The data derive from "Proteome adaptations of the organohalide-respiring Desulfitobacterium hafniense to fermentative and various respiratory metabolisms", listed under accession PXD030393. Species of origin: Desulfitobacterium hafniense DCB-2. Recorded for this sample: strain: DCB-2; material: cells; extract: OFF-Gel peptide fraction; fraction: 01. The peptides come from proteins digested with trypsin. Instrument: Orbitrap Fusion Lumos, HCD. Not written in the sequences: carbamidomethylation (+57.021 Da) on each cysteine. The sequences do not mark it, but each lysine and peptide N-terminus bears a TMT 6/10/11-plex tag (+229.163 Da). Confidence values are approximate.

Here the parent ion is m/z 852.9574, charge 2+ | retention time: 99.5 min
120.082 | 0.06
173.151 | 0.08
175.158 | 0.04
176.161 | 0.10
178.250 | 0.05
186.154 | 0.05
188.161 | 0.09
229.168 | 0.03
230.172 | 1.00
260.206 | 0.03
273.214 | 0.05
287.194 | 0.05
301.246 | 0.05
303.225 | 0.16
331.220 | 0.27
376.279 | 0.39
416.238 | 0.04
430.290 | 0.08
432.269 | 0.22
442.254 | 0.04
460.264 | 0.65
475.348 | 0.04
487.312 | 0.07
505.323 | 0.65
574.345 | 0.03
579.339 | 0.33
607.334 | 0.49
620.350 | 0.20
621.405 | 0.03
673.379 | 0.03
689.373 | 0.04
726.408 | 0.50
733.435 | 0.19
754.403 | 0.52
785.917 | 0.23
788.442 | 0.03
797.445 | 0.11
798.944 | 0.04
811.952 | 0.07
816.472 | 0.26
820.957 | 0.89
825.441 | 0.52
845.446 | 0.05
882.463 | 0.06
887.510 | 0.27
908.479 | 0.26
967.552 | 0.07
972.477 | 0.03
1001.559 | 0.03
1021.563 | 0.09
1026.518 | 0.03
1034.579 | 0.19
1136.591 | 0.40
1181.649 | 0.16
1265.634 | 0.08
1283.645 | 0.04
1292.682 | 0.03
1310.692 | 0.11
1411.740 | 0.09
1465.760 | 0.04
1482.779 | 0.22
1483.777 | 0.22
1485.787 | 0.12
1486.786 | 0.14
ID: TEFFAM[Oxidation]LDEK - firm
Modifications: oxidation on M6
Monoisotopic mass: 1703.8846 Da
Backbone bonds with an ion: 9 of 9
Protein match: Anaerobic ribonucleoside-triphosphate reductase (Dhaf_0351, B8G1P5)
Measured neutral mass: 1703.900 Da
Order not fixed by the main ion series: none
Explained peaks: y1 at 376.279; y2 at 505.323; y3 at 620.350; y4 at 733.435; b1 at 331.220; b2 at 460.264; b3 at 607.334; b4 at 754.403; b5 at 825.441; b6 at 972.477; y2-H2O at 487.312; y5-CH4SO at 816.472; y6-CH4SO at 887.510; y7-CH4SO at 1034.579; y8-CH4SO at 1181.649; y9-CH4SO at 1310.692; b2-H2O at 442.254; b6-CH4SO at 908.479; b7-CH4SO at 1021.563; b8-CH4SO at 1136.591; b9-CH4SO at 1265.634; a1 at 303.225; a2 at 432.269; a3 at 579.339; a4 at 726.408; a5 at 797.445; precursor-CH4SO++ at 820.957; imm(F) at 120.082; intact tag at 230.172